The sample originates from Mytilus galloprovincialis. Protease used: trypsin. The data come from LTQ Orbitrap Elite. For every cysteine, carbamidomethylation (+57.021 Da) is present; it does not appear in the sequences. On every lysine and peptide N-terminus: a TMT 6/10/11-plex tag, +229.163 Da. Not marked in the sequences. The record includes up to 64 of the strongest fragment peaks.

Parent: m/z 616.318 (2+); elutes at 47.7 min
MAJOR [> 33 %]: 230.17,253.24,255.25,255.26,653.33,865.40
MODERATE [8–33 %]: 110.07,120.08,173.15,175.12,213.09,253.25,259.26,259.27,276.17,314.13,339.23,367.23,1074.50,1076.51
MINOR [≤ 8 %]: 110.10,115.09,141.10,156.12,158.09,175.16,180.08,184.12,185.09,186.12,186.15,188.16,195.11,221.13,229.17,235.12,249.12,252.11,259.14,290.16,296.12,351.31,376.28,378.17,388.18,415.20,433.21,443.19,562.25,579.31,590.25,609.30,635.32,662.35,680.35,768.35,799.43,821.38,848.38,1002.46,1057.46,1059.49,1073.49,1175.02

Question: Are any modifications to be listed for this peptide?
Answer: No, nothing to report.

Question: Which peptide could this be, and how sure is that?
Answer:
  HPDTFETR [99%]

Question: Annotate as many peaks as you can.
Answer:
imm. H 110.07
imm. F 120.08
y1-NH3+ 158.09
y1+ 175.12
intact tag 230.17
y2-NH3+ 259.14
y2+ 276.17
internal PDT-H2O 296.12
internal PDT 314.13
a1+ 339.23
b1+ 367.23
internal TFE 378.17
y3-NH3+ 388.18
y7++ 433.21
b3+ 579.31
internal PDTFE 590.25
y5-H2O+ 635.32
y5+ 653.33
b4-H2O+ 662.35
b4+ 680.35
y6+ 768.35
y7-NH3+ 848.38
y7+ 865.40